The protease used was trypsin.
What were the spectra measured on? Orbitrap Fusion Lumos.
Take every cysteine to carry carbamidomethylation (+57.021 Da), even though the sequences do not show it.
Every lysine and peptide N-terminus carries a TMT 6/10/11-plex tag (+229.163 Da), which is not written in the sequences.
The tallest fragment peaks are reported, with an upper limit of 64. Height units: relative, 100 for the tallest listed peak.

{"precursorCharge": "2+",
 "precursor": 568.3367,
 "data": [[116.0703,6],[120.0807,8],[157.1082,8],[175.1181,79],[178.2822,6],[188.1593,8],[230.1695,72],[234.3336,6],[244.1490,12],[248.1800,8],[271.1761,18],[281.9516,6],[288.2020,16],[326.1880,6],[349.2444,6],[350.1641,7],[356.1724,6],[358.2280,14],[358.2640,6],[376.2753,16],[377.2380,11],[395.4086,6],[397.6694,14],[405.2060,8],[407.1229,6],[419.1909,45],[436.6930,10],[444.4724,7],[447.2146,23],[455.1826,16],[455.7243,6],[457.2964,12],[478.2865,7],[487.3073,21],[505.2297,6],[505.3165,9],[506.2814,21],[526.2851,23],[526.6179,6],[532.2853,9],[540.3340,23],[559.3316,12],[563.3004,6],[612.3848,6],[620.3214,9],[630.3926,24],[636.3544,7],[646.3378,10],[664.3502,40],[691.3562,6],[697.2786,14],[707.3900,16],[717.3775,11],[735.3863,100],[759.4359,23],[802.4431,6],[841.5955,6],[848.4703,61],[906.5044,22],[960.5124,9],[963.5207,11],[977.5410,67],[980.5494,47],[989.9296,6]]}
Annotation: 175.1181 = y1; 288.2020 = y2; 630.3926 = y6; 759.4359 = y7; 377.2380 = b1; 506.2814 = b2; 563.3004 = b3; 664.3502 = b4; 735.3863 = b5; 848.4703 = b6; 157.1082 = y1-H2O; 271.1761 = y2-NH3; 612.3848 = y6-H2O; 646.3378 = b4-H2O; 717.3775 = b5-H2O; 349.2444 = a1; 478.2865 = a2; 636.3544 = a4; 707.3900 = a5; 559.3316 = precursor-H2O^2; 120.0807 = immonium F; 230.1695 = whole tag
Best candidate: FEGTALLR
Confidence in the match: almost certain, 99%
Competing matches: nothing close
Chemical formula: C49[13C]4H87N12[15N]O14 | Calculated monoisotopic mass: 1134.6600 Da | Error: -1.0 ppm | Backbone bonds with an ion: 7 of 7 | Stretches of unproven order: none